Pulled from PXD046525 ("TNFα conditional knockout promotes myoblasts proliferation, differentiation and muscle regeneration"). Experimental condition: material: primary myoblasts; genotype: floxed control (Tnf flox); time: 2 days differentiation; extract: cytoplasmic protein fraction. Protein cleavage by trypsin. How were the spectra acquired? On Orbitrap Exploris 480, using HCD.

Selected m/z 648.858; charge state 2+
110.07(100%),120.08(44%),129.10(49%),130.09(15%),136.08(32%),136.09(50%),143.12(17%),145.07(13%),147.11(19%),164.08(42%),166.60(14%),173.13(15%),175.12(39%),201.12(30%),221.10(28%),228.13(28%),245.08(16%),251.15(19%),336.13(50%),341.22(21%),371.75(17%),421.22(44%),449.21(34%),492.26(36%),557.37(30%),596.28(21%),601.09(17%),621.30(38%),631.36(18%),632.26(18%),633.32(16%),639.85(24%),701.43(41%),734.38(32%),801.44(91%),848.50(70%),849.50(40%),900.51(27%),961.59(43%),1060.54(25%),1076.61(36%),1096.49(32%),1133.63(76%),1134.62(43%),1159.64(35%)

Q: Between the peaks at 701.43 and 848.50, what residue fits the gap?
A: The gap amounts to 147.07; the matching residue is phenylalanine (F) at residue mass 147.07.

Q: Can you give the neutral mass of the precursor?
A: From (m/z − 1.00728) × 2 we get 1295.701 Da.

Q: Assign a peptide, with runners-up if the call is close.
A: {"[+26.0157]-HGDIFTVLVGGR": "85%", "another sequence or form": "15%"}

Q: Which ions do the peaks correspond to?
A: 110.07 [imm. H] | 120.08 [imm. F] | 136.09 [a1] | 164.08 [b1] | 173.13 [int TV-28] | 175.12 [y1] | 201.12 [int TV] | 221.10 [b2] | 336.13 [b3] | 421.22 [a4] | 449.21 [b4] | 596.28 [b5] | 639.85 [prec-18^2+] | 701.43 [y7] | 848.50 [y8] | 961.59 [y9] | 1076.61 [y10] | 1133.63 [y11]

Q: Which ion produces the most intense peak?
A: Peak m/z 110.07 -> imm. H: the immonium ion of histidine.